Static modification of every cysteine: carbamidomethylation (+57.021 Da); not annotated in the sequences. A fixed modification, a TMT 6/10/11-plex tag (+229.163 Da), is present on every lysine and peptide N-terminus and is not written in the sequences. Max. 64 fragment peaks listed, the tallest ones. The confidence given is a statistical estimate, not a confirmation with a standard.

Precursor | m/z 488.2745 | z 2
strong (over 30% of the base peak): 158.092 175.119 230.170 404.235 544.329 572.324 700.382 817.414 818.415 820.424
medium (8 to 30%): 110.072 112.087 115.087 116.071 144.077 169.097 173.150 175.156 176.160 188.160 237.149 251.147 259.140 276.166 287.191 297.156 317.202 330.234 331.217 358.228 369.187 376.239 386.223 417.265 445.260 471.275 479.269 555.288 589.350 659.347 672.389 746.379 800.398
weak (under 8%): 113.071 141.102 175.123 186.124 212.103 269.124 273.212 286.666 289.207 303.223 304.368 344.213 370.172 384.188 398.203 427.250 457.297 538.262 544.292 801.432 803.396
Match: SSPAQTR
Est. probability: 0.95
Chemical formula: C37[13C]4H71N12[15N]O14 | Calculated monoisotopic mass: 974.5348 Da | Precursor mass error: -0.4 ppm | Intensity explained: 53% | Cleavages seen: 5 of 6 | Neutral mass: 974.534 Da
Assignments: 175.119 is y1, 230.170 is whole tag, 572.324 is b4, 404.235 is b2, 158.092 is y1-NH3, 544.329 is a4, 700.382 is b5, 317.202 is b1, 297.156 is int(PAQ), 112.087 is Imm-R-NH3, 672.389 is a5, 659.347 is y6, 376.239 is a2, 555.288 is y5-NH3, 479.269 is prec-H2O++, 259.140 is y2-NH3, 386.223 is b2-H2O, 276.166 is y2, 289.207 is a1, 384.188 is int(SPAQ), 801.432 is b6, 398.203 is int(PAQT)

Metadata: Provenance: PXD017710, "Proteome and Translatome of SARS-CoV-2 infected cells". The biological source of the sample is Homo sapiens. Sample conditions: run type: fraction series; material: cells; fraction: 2. The digest was prepared with trypsin. These are HCD spectra acquired on Q Exactive HF.